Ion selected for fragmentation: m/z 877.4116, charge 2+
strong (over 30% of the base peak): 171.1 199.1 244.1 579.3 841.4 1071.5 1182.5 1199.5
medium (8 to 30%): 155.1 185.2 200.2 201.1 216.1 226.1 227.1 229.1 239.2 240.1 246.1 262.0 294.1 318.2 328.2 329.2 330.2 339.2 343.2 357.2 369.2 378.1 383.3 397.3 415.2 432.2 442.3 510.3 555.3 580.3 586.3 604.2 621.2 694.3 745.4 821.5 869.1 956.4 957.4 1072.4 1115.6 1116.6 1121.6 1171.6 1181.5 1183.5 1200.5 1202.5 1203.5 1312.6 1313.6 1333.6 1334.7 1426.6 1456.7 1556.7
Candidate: VVENLQDDFDFNYK(+8.01) [99%]
Modified residues: a heavy SILAC label on K14
Calculated monoisotopic mass: 1752.8086 Da
Precursor mass error: +0.0 ppm
Explained intensity: 53%
Bonds covered: 12 of 13
Organism: Homo sapiens
Precursor neutral mass: 1752.809 Da
Annotation: 155.1 [y1], 171.1 [a2], 199.1 [b2], 318.2 [y2], 328.2 [b3], 415.2 [y3-NH3], 432.2 [y3], 442.3 [b4], 555.3 [b5], 579.3 [y4], 580.3 [y4 isotope], 694.3 [y5], 841.4 [y6], 956.4 [y7], 957.4 [y7 isotope], 1071.5 [y8], 1072.4 [y8 isotope], 1181.5 [y9-H2O], 1182.5 [y9-NH3], 1183.5 [y9-NH3 isotope], 1199.5 [y9], 1200.5 [y9 isotope], 1312.6 [y10], 1313.6 [y10 isotope], 1426.6 [y11]

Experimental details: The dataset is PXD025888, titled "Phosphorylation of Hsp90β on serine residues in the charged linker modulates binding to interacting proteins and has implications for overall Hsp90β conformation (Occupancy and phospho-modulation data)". The sample is from Homo sapiens. Instrument: Orbitrap Fusion. Fragment tolerance: 0.5 m/z.